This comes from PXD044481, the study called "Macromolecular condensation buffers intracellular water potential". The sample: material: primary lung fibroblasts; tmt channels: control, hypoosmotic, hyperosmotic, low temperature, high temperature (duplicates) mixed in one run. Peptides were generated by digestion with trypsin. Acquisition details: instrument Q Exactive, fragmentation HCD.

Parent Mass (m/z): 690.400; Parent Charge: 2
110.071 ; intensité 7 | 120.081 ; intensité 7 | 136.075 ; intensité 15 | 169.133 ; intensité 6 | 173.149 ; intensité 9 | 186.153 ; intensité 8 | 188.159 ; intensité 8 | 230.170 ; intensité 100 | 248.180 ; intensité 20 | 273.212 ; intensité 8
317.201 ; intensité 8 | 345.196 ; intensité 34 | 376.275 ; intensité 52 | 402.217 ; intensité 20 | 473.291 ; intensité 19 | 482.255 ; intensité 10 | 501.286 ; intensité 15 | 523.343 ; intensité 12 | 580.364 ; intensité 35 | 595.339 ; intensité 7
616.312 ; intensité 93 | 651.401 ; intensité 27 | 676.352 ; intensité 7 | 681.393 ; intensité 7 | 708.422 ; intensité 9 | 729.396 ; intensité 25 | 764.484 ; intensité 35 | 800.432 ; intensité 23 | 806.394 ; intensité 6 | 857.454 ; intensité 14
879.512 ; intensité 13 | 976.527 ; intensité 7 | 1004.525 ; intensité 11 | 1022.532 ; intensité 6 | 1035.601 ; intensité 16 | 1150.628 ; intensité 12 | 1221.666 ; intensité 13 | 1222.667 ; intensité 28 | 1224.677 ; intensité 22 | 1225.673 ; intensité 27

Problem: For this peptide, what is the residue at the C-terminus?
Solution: The residue is lysine (K).

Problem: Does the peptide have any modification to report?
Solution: Yes, the following: a TMT 6/10/11-plex tag on the N-terminus and a TMT 6/10/11-plex tag on K9.

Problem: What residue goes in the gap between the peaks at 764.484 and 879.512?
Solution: The peaks are 115.028 apart, matching aspartate (D) with residue mass 115.027.

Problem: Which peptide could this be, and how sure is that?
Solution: [TMT6plex]-DGVDLAGFK[TMT6plex] (0.99)

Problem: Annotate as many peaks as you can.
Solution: 230.170 = whole tag, 616.312 = b4, 376.275 = y1, 580.364 = y3, 764.484 = y5, 345.196 = b1, 651.401 = y4, 729.396 = b5, 800.432 = b6, 402.217 = b2, 473.291 = a3, 1035.601 = y8, 501.286 = b3, 857.454 = b7, 879.512 = y6, 523.343 = y2, 1004.525 = b8, 317.201 = a1, 120.081 = immonium F, 976.527 = a8, 681.393 = precursor-H2O²⁺